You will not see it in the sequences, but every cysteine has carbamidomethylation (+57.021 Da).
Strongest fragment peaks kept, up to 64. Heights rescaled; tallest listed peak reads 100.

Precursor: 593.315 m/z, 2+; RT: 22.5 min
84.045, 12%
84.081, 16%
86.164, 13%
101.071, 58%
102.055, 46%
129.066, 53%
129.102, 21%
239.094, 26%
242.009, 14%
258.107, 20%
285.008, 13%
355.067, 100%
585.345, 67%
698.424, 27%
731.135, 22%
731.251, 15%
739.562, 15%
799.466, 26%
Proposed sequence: GAEETLGPQKR
Confidence: 0.99
Runners-up: none close
Modified residues: none
Matched intensity: 58%
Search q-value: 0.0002
Protein match: Pyrin and HIN domain-containing protein 1 (PYHIN1, Q6K0P9)
Neutral mass: 1184.615 Da
Order not fixed by the main ion series: G1-A2, G7-R11
Peak labels: 585.345 = y5, 698.424 = y6, 799.466 = y7, 129.066 = b2, 258.107 = b3, 101.071 = a2, 84.045 = imm E-H2O, 84.081 = imm K-NH3, 102.055 = imm E

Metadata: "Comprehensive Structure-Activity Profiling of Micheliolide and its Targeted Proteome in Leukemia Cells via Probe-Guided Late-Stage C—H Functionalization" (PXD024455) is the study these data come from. The biological source of the sample is Homo sapiens. Recorded for this sample: strain: M9-ENL1; material: cell lysate; extract: neutravidin pull-down with biotinylated micheliolide probe. For digestion, trypsin was used. MS2 spectra: HCD, acquired on Q Exactive Plus.